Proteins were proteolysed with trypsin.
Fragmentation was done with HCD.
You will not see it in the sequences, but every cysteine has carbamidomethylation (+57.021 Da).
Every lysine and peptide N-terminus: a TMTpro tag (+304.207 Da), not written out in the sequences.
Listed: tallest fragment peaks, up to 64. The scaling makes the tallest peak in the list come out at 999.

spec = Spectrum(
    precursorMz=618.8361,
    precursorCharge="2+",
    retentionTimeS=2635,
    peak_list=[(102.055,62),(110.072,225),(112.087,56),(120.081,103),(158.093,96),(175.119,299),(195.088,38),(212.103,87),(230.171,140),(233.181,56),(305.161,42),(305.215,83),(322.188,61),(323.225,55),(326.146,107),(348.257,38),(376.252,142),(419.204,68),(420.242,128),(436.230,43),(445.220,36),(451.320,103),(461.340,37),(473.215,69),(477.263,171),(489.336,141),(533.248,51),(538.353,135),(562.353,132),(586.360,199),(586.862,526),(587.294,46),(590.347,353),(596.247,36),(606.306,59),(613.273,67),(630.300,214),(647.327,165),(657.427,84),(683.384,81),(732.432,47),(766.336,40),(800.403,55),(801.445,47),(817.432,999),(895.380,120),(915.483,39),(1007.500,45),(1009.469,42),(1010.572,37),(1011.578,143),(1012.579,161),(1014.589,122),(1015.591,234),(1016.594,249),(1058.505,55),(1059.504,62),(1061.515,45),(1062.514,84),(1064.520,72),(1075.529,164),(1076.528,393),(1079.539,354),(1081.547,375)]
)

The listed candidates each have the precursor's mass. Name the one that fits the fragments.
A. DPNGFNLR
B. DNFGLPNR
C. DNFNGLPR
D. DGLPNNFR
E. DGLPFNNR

Select D (DGLPNNFR). Matches among the b and y ions: 3 for A, 3 for B, 3 for C, 10 for D and 6 for E.

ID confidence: 99%
Ions assigned: 175.119 (y1); 322.188 (y2); 436.230 (y3); 647.327 (y5); 817.432 (y7); 420.242 (b1); 477.263 (b2); 590.347 (b3); 801.445 (b5); 915.483 (b6); 158.093 (y1-NH3); 305.161 (y2-NH3); 419.204 (y3-NH3); 533.248 (y4-NH3); 630.300 (y5-NH3); 800.403 (y7-NH3); 562.353 (a3); 326.146 (int PNN); 473.215 (int PNNF); 112.087 (imm. R-NH3); 120.081 (imm. F); 305.215 (cleaved tag)
Looks chimeric with: GDECELLGHSK [z=3] - 451.320 (y1); 538.353 (y2); 606.306 (b3); 732.432 (y4); 766.336 (b4); 895.380 (b5)